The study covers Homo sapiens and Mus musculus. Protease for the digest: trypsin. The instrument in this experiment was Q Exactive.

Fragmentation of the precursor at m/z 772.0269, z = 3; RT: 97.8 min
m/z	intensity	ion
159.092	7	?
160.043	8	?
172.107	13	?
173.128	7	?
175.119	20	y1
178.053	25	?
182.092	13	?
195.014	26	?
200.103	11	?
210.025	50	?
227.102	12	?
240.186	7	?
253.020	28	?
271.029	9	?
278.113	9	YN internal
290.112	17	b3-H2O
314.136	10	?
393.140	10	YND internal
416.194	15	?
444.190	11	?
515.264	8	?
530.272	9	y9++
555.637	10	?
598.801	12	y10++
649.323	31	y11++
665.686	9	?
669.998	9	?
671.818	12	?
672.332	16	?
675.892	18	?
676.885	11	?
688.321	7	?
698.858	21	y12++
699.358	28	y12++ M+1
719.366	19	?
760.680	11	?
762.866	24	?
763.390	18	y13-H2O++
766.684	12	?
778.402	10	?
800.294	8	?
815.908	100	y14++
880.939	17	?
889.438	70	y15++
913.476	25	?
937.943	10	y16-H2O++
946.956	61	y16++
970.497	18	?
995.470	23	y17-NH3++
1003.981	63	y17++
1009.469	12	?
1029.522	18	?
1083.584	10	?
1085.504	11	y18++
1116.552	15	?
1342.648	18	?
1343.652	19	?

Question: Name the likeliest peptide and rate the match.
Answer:
- GSYNDFSFVTHTNREGVPMR, almost certain, 99%